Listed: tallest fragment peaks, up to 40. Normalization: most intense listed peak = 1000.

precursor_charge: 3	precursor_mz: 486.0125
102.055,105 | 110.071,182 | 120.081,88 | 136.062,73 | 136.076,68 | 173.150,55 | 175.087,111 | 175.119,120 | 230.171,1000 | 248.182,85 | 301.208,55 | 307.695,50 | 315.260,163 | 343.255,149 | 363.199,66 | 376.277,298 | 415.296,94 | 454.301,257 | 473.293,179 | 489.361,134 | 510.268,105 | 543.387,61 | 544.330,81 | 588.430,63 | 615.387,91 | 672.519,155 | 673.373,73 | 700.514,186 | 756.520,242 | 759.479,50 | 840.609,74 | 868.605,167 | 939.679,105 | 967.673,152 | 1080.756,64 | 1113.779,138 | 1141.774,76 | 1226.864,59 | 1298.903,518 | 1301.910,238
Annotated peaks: 376.277 y1 +K[+229.1629]; 489.361 y2 +I; 588.430 y3 +V; 756.520 y5 +PA; 1113.779 y6 +K[+229.1629]; 343.255 b1 +[+229.1629]-I; 700.514 b2 +K[+229.1629]; 868.605 b4 +PA; 967.673 b5 +V; 1080.756 b6 +I; 315.260 a1; 672.519 a2; 840.609 a4; 939.679 a5; 230.171 intact tag
Suggested sequence: [+229.1629]-IK[+229.1629]PAVIK[+229.1629]
Estimated confidence: weak, 50%
Runners-up: [+229.1629]-IK[+229.1629]PAVLK[+229.1629] (weak, 50%)
Measured neutral mass: 1455.016 Da

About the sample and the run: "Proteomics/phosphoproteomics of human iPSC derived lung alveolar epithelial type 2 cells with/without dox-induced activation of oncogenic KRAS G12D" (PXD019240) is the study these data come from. The biological material was derived from Homo sapiens. Digestion protease: trypsin. Acquired on Q Exactive HF-X. Fragment peaks have been charge-reduced to 1+ wherever their charge could be determined.